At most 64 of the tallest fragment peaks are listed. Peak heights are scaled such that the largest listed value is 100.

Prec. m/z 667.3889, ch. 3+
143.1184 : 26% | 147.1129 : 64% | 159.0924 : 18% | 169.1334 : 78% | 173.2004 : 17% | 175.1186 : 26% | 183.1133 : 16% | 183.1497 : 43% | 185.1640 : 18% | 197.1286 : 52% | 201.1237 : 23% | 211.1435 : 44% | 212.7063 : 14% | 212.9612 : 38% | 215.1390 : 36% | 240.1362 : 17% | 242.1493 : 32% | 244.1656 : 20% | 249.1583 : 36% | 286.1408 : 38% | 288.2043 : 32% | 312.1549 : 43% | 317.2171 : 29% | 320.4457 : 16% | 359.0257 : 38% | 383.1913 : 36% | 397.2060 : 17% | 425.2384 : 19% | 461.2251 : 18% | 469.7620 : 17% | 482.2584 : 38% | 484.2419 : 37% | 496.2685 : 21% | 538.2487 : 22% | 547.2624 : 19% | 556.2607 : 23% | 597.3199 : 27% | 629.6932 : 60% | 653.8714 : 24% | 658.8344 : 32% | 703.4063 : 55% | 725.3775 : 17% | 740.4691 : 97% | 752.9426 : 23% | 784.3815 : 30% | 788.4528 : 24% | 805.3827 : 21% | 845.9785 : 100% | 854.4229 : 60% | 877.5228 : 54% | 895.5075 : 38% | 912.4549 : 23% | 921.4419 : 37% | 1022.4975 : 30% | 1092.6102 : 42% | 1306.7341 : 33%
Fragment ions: y1 at 147.11 | y3 at 317.22 | y7 at 740.47 | y8 at 877.52 | y10 at 1092.61 | y12 at 1306.73 | y12(2+) at 653.87 | y13(2+) at 703.41 | y14(2+) at 752.94 | y15(2+) at 788.45 | y16(2+) at 845.98 | y17(2+) at 895.51 | y18(3+) at 629.69 | b2 at 211.14 | b4 at 425.24 | b5 at 496.27 | a2 at 183.15 | VDA internal at 286.14 | PVD internal at 312.15 | PVDA internal at 383.19 | PVDAV internal at 482.26
What it could be:
  LPVDAVVTLSQHPNIVGIK, 99%
Mods: none
Chemical formula: C91H154N24O26
Theoretical neutral mass: 1999.1466 Da
Mass error: -0.9 ppm
Intensity explained: 49%
Cleavages seen: 12 of 18
From protein: 4-hydroxy-2-oxoglutarate aldolase, mitochondrial (HOGA1, Q0P5I5)
Location: 178-196
Taxon: Bos taurus
Measured neutral mass: 1999.145 Da

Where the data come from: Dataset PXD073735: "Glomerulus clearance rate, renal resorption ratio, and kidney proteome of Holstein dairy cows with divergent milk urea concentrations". Species: Bos taurus. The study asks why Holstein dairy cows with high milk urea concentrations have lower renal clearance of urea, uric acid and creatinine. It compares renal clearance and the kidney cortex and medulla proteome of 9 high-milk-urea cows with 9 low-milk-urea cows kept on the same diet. The sample: strain: German Holstein; material: kidney cortex and medulla; medium: total mixed ration, 15% crude protein. The proteins had been digested by trypsin. The data come from Q Exactive HF.